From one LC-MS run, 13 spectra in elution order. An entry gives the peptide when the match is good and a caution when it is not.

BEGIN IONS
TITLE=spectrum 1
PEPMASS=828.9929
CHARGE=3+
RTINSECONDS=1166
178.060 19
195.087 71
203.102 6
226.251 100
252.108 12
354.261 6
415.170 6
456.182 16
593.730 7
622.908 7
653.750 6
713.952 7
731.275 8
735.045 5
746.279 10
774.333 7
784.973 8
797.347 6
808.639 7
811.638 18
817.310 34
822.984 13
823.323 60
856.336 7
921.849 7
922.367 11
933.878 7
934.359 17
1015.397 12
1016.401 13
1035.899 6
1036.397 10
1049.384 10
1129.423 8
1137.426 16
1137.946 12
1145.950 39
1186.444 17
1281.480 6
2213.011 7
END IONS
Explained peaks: 456.182 (y4); 934.359 (y8); 1049.384 (y9 +D); 1186.444 (y10 +H); 593.730 (y10^2+); 921.849 (y17^2+); 1035.899 (y19^2+ +NN); 1145.950 (y21^2+ +GY); 195.087 (b2 +GH); 252.108 (b3 +G); 415.170 (b4 +Y); 1015.397 (b19^2+); 653.750 (y11-NH3^2+); 746.279 (y13-NH3^2+); 1137.426 (y21-NH3^2+); 822.984 (prec-H2O^3+); 823.323 (prec-NH3^3+); 1036.397 (y19^2+ iso1)
Candidates:
1) GHGYNNGGGYANHHDSNNYHGEN: 90%

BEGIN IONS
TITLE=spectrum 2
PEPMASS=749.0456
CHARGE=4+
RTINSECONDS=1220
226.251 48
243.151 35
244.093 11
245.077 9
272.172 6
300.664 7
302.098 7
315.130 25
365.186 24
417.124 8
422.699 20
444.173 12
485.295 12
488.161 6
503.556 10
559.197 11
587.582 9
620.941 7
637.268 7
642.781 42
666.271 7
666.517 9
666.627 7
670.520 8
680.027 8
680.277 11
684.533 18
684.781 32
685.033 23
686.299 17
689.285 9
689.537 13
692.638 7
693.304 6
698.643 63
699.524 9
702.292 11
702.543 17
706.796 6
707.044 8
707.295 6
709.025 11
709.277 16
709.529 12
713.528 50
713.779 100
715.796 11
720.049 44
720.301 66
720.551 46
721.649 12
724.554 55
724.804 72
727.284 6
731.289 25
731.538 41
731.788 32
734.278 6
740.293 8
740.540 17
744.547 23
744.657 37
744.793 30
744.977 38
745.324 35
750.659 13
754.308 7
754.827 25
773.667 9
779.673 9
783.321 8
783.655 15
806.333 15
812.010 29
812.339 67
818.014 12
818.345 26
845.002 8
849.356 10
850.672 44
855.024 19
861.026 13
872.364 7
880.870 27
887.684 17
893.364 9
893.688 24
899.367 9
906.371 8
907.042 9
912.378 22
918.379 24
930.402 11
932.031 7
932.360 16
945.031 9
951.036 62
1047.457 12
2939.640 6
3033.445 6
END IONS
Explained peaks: 272.172 (y2 +PR); 485.295 (y4 +GR); 243.151 (y4^2+); 300.664 (y5^2+ +D); 365.186 (y6^2+ +E); 422.699 (y7^2+ +D); 642.781 (y12^2+); 686.299 (y13^2+ +S); 754.827 (y14^2+ +H); 503.556 (y14^3+); 812.339 (y15^2+ +D); 880.870 (y16^2+ +H); 587.582 (y16^3+); 930.402 (y17^2+ +V); 1047.457 (y19^2+ +PH); 698.643 (y19^3+); 754.308 (y20^3+ +S[+79.9663]); 783.321 (y21^3+ +S); 850.672 (y23^3+ +DS); 893.688 (y24^3+ +E); 932.031 (y25^3+ +D); 951.036 (y26^3+ +G); 713.528 (y26^4+); 731.289 (y27^4+ +A); 315.130 (b4); 444.173 (b5 +E); 559.197 (b6 +D); 872.364 (y16-NH3^2+); 724.554 (prec-H3PO4^4+); 744.547 (prec-H2O^4+); 744.793 (prec-NH3^4+); 244.093 (int. AGD); 302.098 (int. GDE); 417.124 (int. GDED); 713.779 (y26^4+ iso1); 724.804 (prec-H3PO4^4+ iso1); 731.538 (y27^4+ iso1); 731.788 (y27^4+ iso2); 783.655 (y21^3+ iso1); 932.360 (y25^3+ iso1)
Candidates:
1) AAGDEDSSS[+79.9663]PHVHDHSPNGGDDEDGRPR: 55%
2) AAGDEDS[+79.9663]SSPHVHDHSPNGGDDEDGRPR: 25%
3) AAGDEDSS[+79.9663]SPHVHDHSPNGGDDEDGRPR: 15%

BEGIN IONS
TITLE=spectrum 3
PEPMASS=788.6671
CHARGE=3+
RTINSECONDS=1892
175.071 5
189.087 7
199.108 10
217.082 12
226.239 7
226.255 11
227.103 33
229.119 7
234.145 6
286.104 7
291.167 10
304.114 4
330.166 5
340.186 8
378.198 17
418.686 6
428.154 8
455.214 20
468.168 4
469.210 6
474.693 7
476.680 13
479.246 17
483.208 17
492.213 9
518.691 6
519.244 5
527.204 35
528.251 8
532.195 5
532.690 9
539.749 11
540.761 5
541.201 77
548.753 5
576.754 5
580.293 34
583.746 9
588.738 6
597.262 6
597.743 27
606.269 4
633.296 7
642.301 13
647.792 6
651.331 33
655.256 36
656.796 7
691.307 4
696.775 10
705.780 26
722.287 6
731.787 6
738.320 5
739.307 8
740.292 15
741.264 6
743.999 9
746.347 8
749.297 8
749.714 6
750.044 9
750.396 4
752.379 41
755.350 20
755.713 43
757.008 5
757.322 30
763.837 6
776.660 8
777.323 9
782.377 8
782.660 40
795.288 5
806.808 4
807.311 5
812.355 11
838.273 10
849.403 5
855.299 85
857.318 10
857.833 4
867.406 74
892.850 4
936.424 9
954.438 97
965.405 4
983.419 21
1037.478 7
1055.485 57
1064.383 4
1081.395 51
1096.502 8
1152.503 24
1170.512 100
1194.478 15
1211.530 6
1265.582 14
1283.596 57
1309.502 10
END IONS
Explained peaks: 234.145 (y2 +SK); 291.167 (y3 +G); 378.198 (y4 +S); 479.246 (y5 +T); 580.293 (y6 +T); 651.331 (y7 +A); 752.379 (y8 +T); 867.406 (y9 +D); 954.438 (y10 +S); 1055.485 (y11 +T); 528.251 (y11^2+); 1170.512 (y12 +D); 1283.596 (y13 +L); 642.301 (y13^2+); 755.350 (y15^2+ +PE); 855.299 (b8); 428.154 (b8^2+); 476.680 (b9^2+ +P); 1081.395 (b10 +E); 541.201 (b10^2+); 1194.478 (b11 +L); 597.743 (b11^2+); 1309.502 (b12 +D); 655.256 (b12^2+); 705.780 (b13^2+ +T); 749.297 (b14^2+ +S); 806.808 (b15^2+ +D); 892.850 (b17^2+ +TA); 849.403 (y9-H2O); 936.424 (y10-H2O); 469.210 (y10-NH3^2+); 1037.478 (y11-H2O); 519.244 (y11-H2O^2+); 1152.503 (y12-H2O); 576.754 (y12-H2O^2+); 1265.582 (y13-H2O); 633.296 (y13-H2O^2+); 746.347 (y15-H2O^2+); 757.322 (b8-H3PO4); 838.273 (b8-NH3); 468.168 (b9-NH3^2+); 983.419 (b10-H3PO4); 492.213 (b10-H3PO4^2+); 532.195 (b10-H2O^2+); 532.690 (b10-NH3^2+); 1096.502 (b11-H3PO4); 548.753 (b11-H3PO4^2+); 588.738 (b11-H2O^2+); 1211.530 (b12-H3PO4); 606.269 (b12-H3PO4^2+); 656.796 (b13-H3PO4^2+); 696.775 (b13-H2O^2+); 740.292 (b14-H2O^2+); 782.660 (prec-H2O^3+); 175.071 (int. SS); 189.087 (int. TS); 199.108 (int. PE-CO); 217.082 (int. DT); 227.103 (int. PE); 229.119 (int. LD); 286.104 (int. DTS-H2O); 304.114 (int. DTS); 330.166 (int. LDT); 340.186 (int. PEL); 455.214 (int. PELD); 807.311 (b15^2+ iso1)
Candidates:
1) S[+79.9663]SSARGDNPELDTSDTATTSGSK: 55%
2) SSS[+79.9663]ARGDNPELDTSDTATTSGSK: 35%
3) SS[+79.9663]SARGDNPELDTSDTATTSGSK: 10%

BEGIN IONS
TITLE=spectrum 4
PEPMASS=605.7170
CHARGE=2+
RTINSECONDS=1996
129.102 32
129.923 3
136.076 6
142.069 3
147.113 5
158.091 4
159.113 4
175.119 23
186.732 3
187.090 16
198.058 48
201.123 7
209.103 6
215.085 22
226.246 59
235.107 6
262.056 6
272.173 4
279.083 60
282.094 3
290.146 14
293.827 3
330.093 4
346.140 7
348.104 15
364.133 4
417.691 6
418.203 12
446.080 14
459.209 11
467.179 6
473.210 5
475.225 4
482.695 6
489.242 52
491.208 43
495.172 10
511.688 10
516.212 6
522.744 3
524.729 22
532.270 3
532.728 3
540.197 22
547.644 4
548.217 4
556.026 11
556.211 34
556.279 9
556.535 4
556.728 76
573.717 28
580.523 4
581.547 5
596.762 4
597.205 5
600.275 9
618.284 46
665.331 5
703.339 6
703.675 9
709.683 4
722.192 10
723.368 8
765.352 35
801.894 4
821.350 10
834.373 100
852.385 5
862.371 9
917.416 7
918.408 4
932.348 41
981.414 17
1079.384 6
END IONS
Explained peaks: 175.119 (y1 +R); 290.146 (y2 +D); 418.203 (y3 +Q); 489.242 (y4 +A); 618.284 (y5 +E); 765.352 (y6 +F); 932.348 (y7 +S[+79.9663]); 1079.384 (y8 +M[+15.9949]); 540.197 (y8^2+); 279.083 (b2 +MM[+15.9949]); 446.080 (b3 +S[+79.9663]); 722.192 (b5 +FE); 158.091 (y1-NH3); 600.275 (y5-H2O); 834.373 (y7-H3PO4); 417.691 (y7-H3PO4^2+); 981.414 (y8-H3PO4); 491.208 (y8-H3PO4^2+); 215.085 (b2-CH4SO); 348.104 (b3-H3PO4); 495.172 (b4-H3PO4); 556.728 (prec-H3PO4^2+); 573.717 (prec-CH4SO^2+); 597.205 (prec-NH3^2+)
Candidates:
1) MM[+15.9949]S[+79.9663]FEAQDR: 99%

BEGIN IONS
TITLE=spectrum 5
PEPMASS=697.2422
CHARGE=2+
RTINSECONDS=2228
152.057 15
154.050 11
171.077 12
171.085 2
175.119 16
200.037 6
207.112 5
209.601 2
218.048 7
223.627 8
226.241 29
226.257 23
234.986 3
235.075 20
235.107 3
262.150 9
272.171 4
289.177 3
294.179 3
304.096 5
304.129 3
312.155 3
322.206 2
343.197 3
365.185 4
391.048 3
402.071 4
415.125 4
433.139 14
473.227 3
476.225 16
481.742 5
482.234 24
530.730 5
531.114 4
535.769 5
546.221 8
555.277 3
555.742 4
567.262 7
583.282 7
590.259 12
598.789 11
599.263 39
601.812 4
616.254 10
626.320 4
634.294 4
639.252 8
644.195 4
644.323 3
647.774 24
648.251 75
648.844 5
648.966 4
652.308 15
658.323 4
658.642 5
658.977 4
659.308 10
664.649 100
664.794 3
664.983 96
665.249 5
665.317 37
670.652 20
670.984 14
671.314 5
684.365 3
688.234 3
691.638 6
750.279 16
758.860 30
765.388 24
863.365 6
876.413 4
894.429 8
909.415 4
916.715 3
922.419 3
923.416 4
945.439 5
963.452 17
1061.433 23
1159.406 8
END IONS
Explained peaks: 175.119 (y1 +R); 262.150 (y2 +S); 482.234 (y4 +GY); 583.282 (y5 +T); 750.279 (y6 +S[+79.9663]); 863.365 (y7 +L); 1159.406 (y9 +S[+79.9663]E); 235.075 (b2 +SM[+15.9949]); 402.071 (b3 +S[+79.9663]); 531.114 (b4 +E); 644.195 (b5 +L); 652.308 (y6-H3PO4); 765.388 (y7-H3PO4); 894.429 (y8-H3PO4); 1061.433 (y9-H3PO4); 171.077 (b2-CH4SO); 304.096 (b3-H3PO4); 433.139 (b4-H3PO4); 546.221 (b5-H3PO4); 648.251 (prec-H3PO4^2+); 688.234 (prec-H2O^2+)
Candidates:
1) SM[+15.9949]S[+79.9663]ELS[+79.9663]TGYSR: 98%

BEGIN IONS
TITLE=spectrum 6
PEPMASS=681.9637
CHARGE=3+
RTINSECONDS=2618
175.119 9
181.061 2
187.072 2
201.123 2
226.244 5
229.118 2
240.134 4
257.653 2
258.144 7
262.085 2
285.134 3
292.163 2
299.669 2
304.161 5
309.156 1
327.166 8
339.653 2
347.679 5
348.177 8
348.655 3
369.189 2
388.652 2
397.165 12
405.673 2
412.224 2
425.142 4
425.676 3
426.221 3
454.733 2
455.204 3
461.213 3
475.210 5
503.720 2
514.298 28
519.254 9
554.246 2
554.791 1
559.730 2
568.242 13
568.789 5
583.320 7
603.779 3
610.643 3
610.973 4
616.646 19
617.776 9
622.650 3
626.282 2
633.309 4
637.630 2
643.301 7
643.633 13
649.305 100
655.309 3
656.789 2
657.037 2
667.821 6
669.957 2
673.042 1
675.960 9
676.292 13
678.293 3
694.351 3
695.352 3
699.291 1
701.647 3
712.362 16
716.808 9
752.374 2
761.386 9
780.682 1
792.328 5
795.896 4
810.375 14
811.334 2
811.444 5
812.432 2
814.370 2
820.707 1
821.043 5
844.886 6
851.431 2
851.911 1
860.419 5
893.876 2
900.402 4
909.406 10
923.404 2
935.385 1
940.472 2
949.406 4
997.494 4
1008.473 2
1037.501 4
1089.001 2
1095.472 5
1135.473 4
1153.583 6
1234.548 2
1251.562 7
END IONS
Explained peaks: 175.119 (y1 +R); 304.161 (y2 +E); 909.406 (y7); 455.204 (y7^2+); 1234.548 (y10 +MHG); 617.776 (y10^2+); 810.375 (b8); 1135.473 (b11 +MHG); 568.242 (b11^2+); 935.385 (b17^2+); 949.406 (y8-NH3); 475.210 (y8-NH3^2+); 923.404 (b9-H2O); 559.730 (b11-NH3^2+); 675.960 (prec-H2O^3+); 676.292 (prec-NH3^3+)
Candidates:
1) SSNFTVSSMHGDM[+15.9949]SQKER: 60%

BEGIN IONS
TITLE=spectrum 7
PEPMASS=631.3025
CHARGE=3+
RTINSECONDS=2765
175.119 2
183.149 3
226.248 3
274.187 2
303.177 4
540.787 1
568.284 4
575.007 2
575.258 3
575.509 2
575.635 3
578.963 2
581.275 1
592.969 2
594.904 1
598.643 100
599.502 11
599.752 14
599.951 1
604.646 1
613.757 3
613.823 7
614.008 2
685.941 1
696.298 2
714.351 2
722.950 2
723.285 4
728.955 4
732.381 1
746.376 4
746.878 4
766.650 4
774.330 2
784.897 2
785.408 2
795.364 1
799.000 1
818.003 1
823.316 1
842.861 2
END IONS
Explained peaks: 175.119 (y1 +R); 303.177 (y2 +Q); 714.351 (y6); 613.823 (y10^2+); 784.897 (y14^2+); 575.635 (y15^3+ +R); 795.364 (b14^2+); 568.284 (b6-H3PO4); 540.787 (b10-H3PO4^2+); 746.376 (b14-H3PO4^2+); 598.643 (prec-H3PO4^3+); 746.878 (b14-H3PO4^2+ iso1)
Candidates:
1) S[+79.9663]RGAVDAWVRPANEQR: 90%

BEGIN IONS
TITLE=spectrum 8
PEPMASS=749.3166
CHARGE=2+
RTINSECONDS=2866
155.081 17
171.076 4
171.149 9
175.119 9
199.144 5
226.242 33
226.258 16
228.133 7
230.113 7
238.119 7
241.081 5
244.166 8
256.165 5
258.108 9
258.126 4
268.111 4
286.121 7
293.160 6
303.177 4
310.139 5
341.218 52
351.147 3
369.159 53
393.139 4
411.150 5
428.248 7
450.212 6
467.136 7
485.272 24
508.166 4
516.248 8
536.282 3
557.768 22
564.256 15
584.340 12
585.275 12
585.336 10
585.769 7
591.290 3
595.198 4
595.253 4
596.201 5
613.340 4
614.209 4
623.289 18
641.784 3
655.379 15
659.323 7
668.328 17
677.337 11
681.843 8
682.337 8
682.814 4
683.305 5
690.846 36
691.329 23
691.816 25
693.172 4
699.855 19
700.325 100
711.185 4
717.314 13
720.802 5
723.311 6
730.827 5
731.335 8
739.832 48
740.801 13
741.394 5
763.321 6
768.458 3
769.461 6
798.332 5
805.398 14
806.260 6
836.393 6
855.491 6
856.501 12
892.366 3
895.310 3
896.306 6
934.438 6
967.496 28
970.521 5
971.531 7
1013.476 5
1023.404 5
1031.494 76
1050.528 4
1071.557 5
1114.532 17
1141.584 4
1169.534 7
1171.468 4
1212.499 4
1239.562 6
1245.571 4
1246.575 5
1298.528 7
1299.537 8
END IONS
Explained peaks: 175.119 (y1 +R); 303.177 (y2 +Q); 450.212 (y3 +M[+15.9949]); 564.256 (y4 +N); 677.337 (y5 +L); 805.398 (y6 +Q); 934.438 (y7 +E); 1031.494 (y8 +P); 516.248 (y8^2+); 1212.499 (y9 +T[+79.9663]); 720.802 (y11^2+ +PM); 155.081 (b2 +GP); 286.121 (b3 +M); 467.136 (b4 +T[+79.9663]); 613.340 (y5-CH4SO); 741.394 (y6-CH4SO); 967.496 (y8-CH4SO); 1013.476 (y8-H2O); 1114.532 (y9-H3PO4); 557.768 (y9-H3PO4^2+); 1245.571 (y10-H3PO4); 623.289 (y10-H3PO4^2+); 268.111 (b3-H2O); 369.159 (b4-H3PO4); 595.253 (b6-H3PO4); 723.311 (b7-H3PO4); 836.393 (b8-H3PO4); 258.126 (a3); 700.325 (prec-H3PO4^2+); 717.314 (prec-CH4SO^2+); 740.801 (prec-NH3^2+); 1246.575 (y10-H3PO4 iso1)
Candidates:
1) GPMT[+79.9663]PEQLNM[+15.9949]QR: 99%

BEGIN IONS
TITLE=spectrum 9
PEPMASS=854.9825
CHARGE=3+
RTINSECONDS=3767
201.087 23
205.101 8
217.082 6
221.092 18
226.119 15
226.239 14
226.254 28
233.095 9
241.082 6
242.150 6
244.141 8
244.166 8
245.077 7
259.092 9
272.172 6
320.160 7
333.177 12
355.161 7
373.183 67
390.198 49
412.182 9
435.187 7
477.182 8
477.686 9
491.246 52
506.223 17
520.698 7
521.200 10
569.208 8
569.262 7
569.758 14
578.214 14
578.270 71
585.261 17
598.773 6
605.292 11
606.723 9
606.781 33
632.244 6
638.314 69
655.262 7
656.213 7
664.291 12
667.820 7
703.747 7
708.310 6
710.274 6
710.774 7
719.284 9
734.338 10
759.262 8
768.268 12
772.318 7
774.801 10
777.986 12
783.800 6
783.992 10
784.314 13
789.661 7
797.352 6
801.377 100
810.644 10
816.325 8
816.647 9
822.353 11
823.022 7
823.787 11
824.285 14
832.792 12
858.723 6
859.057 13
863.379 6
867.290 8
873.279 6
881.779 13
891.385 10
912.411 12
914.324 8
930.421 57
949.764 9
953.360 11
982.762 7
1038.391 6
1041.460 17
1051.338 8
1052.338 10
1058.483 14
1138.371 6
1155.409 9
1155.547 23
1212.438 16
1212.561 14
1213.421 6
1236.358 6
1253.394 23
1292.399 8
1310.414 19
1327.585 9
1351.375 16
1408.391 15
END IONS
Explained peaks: 333.177 (y3 +GEK); 390.198 (y4 +G); 491.246 (y5 +T); 638.314 (y6 +F); 801.377 (y7 +Y); 930.421 (y8 +E); 1058.483 (y9 +Q); 578.270 (y10^2+ +P); 1212.561 (y11 +G); 606.781 (y11^2+); 1327.585 (y12 +D); 664.291 (y12^2+); 244.141 (b2 +RS); 373.183 (b3 +E); 585.261 (b5 +PD); 867.290 (b7 +S[+79.9663]D); 1236.358 (b10 +S[+79.9663]DS); 1351.375 (b11 +D); 1408.391 (b12 +G); 881.779 (b15^2+ +PQE); 912.411 (y8-H2O); 1041.460 (y9-NH3); 569.262 (y10-H2O^2+); 569.758 (y10-NH3^2+); 1051.338 (b9-H3PO4); 1138.371 (b10-H3PO4); 1253.394 (b11-H3PO4); 1310.414 (b12-H3PO4); 768.268 (b14-H3PO4^2+); 832.792 (b15-H3PO4^2+); 914.324 (b16-H3PO4^2+); 1038.391 (b18-H3PO4^2+); 217.082 (int. SE); 226.119 (int. PQ); 355.161 (int. PQE); 412.182 (int. GPQE); 1052.338 (b9-H3PO4 iso1)
Candidates:
1) RSEPDS[+79.9663]DS[+79.9663]DSDGPQEYFTGGEK: 95%

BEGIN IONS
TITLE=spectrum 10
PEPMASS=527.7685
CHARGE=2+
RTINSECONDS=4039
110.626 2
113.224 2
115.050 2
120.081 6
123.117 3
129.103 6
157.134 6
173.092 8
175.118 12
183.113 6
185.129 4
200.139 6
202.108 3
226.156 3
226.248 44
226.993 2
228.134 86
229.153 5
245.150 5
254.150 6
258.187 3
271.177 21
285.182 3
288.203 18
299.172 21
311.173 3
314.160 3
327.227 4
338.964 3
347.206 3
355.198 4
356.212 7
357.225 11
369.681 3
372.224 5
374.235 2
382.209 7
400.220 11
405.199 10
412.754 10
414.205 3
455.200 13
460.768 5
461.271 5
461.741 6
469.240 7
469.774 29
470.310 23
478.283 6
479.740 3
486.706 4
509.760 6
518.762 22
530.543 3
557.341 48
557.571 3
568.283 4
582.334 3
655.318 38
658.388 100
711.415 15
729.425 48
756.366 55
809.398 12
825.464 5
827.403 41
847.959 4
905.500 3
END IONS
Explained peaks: 175.118 (y1 +R); 288.203 (y2 +I); 455.200 (y3 +S[+79.9663]); 568.283 (y4 +I); 655.318 (y5 +S); 756.366 (y6 +T); 827.403 (y7 +A); 414.205 (y7^2+); 115.050 (b2 +GG); 228.134 (b3 +L); 299.172 (b4 +A); 400.220 (b5 +T); 271.177 (y2-NH3); 357.225 (y3-H3PO4); 470.310 (y4-H3PO4); 557.341 (y5-H3PO4); 658.388 (y6-H3PO4); 369.681 (y6-H2O^2+); 729.425 (y7-H3PO4); 809.398 (y7-H2O); 405.199 (y7-H2O^2+); 461.741 (y8-H2O^2+); 382.209 (b5-H2O); 469.240 (b6-H2O); 200.139 (a3); 372.224 (a5); 518.762 (prec-H2O^2+); 157.134 (int. LA-CO); 173.092 (int. AT); 185.129 (int. LA)
Candidates:
1) GGLATSIS[+79.9663]IR: 99%

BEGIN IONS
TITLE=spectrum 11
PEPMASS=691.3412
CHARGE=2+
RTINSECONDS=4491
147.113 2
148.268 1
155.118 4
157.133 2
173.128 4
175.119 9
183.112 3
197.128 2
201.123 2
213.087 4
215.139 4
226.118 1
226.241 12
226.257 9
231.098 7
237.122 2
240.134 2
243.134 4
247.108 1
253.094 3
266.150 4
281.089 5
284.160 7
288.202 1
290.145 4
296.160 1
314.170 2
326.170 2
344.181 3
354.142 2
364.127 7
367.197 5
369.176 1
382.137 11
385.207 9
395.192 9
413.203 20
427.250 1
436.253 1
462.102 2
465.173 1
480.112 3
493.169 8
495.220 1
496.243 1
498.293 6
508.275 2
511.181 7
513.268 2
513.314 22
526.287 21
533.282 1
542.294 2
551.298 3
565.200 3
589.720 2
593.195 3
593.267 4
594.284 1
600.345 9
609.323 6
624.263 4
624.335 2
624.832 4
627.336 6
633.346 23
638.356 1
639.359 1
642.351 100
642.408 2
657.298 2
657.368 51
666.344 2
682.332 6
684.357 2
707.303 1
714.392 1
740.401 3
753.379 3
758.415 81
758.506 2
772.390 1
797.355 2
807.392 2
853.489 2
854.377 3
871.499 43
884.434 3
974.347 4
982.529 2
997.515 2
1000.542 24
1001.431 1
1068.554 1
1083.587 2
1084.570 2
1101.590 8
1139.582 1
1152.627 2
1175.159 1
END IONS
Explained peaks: 175.119 (y1 +R); 288.202 (y2 +L); 513.314 (y4 +PQ); 600.345 (y5 +S); 657.368 (y6 +G); 758.415 (y7 +T); 871.499 (y8 +L); 436.253 (y8^2+); 1000.542 (y9 +E); 1101.590 (y10 +T); 551.298 (y10^2+); 281.089 (b2 +S[+79.9663]L); 382.137 (b3 +T); 511.181 (b4 +E); 624.263 (b5 +L); 639.359 (y6-H2O); 740.401 (y7-H2O); 853.489 (y8-H2O); 427.250 (y8-H2O^2+); 982.529 (y9-H2O); 1083.587 (y10-H2O); 1084.570 (y10-NH3); 542.294 (y10-H2O^2+); 183.112 (b2-H3PO4); 284.160 (b3-H3PO4); 364.127 (b3-H2O); 413.203 (b4-H3PO4); 493.169 (b4-H2O); 526.287 (b5-H3PO4); 627.336 (b6-H3PO4); 707.303 (b6-H2O); 684.357 (b7-H3PO4); 253.094 (a2); 354.142 (a3); 642.351 (prec-H3PO4^2+); 682.332 (prec-H2O^2+); 197.128 (int. LT-H2O); 213.087 (int. TE-H2O); 215.139 (int. LT); 226.118 (int. PQ); 231.098 (int. TE); 243.134 (int. EL); 326.170 (int. LTE-H2O); 344.181 (int. LTE)
Candidates:
1) S[+79.9663]LTELTGSPQLR: 99%

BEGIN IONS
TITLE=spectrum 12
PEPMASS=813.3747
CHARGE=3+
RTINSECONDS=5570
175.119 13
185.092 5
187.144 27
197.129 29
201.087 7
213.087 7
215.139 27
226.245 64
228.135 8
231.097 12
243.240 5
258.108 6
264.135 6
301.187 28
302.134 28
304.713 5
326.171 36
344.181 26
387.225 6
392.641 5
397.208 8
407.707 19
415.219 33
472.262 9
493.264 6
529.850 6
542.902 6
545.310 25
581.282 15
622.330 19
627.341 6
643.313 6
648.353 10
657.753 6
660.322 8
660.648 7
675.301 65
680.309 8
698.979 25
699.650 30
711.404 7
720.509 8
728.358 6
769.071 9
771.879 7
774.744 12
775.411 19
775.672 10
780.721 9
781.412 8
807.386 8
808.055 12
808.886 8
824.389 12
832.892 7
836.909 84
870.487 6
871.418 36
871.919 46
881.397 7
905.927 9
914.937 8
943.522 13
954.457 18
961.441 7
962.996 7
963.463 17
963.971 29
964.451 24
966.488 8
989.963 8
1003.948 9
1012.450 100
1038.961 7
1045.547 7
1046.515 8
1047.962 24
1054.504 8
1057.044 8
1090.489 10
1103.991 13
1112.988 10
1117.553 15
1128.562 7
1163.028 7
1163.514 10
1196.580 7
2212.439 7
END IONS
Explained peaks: 175.119 (y1 +R); 622.330 (y5); 824.389 (y7 +SD); 961.441 (y8 +H); 1090.489 (y9 +E); 836.909 (y14^2+); 1012.450 (y17^2+ +PSS[+79.9663]); 1047.962 (y18^2+ +A); 698.979 (y18^3+); 775.672 (y20^3+ +TE); 215.139 (b2 +IT); 344.181 (b3 +E); 415.219 (b4 +A); 871.418 (y15-H3PO4^2+); 914.937 (y16-H3PO4^2+); 963.463 (y17-H3PO4^2+); 1038.961 (y18-H2O^2+); 197.129 (b2-H2O); 326.171 (b3-H2O); 397.208 (b4-H2O); 187.144 (a2); 387.225 (a4); 780.721 (prec-H3PO4^3+); 185.092 (int. PS); 201.087 (int. EA); 213.087 (int. TE-H2O); 228.135 (int. LN); 231.097 (int. TE); 302.134 (int. TEA); 871.919 (y15-H3PO4^2+ iso1); 963.971 (y17-H3PO4^2+ iso1)
Candidates:
1) ITEAPSS[+79.9663]PPQFLEHSDGLNYR: 98%

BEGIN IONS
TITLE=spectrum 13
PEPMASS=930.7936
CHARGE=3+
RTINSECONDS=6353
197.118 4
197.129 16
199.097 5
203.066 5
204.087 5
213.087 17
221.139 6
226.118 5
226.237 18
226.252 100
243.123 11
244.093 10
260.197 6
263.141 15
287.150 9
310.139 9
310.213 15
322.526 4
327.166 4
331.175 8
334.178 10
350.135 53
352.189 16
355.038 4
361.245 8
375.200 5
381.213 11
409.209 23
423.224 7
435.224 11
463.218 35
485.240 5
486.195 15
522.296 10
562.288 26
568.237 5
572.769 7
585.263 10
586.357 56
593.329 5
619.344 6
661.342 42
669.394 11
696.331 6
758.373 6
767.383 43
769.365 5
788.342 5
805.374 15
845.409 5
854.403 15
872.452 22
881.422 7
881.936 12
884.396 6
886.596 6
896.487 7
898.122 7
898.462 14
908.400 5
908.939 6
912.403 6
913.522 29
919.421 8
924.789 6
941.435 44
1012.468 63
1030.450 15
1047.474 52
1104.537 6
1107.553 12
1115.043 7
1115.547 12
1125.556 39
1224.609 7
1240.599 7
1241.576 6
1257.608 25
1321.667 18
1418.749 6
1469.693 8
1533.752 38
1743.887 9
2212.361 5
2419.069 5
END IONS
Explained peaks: 260.197 (y2 +IK); 361.245 (y3 +T); 586.357 (y5 +PQ); 854.403 (y7 +S[+79.9663]T); 941.435 (y8 +S); 1012.468 (y9 +A); 1125.556 (y10 +L); 1321.667 (y12 +PV); 661.342 (y12^2+); 1533.752 (y14 +PD); 767.383 (y14^2+); 1743.887 (y16 +PL); 872.452 (y16^2+); 1115.043 (y20^2+); 203.066 (b2 +SD); 350.135 (b3 +F); 463.218 (b4 +I); 562.288 (b5 +V); 805.374 (b7 +NE); 919.421 (b8 +N); 1047.474 (b9 +Q); 1257.608 (b11 +PL); 1469.693 (b13 +PD); 669.394 (y6-H2O); 1107.553 (y10-H2O); 758.373 (y14-H2O^2+); 788.342 (b7-NH3); 1030.450 (b9-NH3); 435.224 (a4); 924.789 (prec-H2O^3+); 197.129 (int. PV); 213.087 (int. PD); 226.118 (int. QP); 244.093 (int. NE); 310.139 (int. PDP); 310.213 (int. PVL); 327.166 (int. TPQ); 409.209 (int. PDPV); 423.224 (int. PLPD); 486.195 (int. NENQ); 522.296 (int. PDPVL); 593.329 (int. PDPVLA); 619.344 (int. PLPDPV); 1115.547 (y20^2+ iso1)
Candidates:
1) SDFIVNENQPLPDPVLASS[+79.9663]TPQTIK: 75%
2) SDFIVNENQPLPDPVLASST[+79.9663]PQTIK: 25%

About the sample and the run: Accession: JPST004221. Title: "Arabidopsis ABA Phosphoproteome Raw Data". The sample derives from Arabidopsis thaliana. The sample: strain: Col-0; genotype: wild type; material: root; treatment: abscisic acid (ABA); dose: 50 µM; time: 0 min; extract: phosphopeptide enrichment (HAMMOC). Digestion of the proteins employed trypsin. Acquisition: HCD on Q Exactive.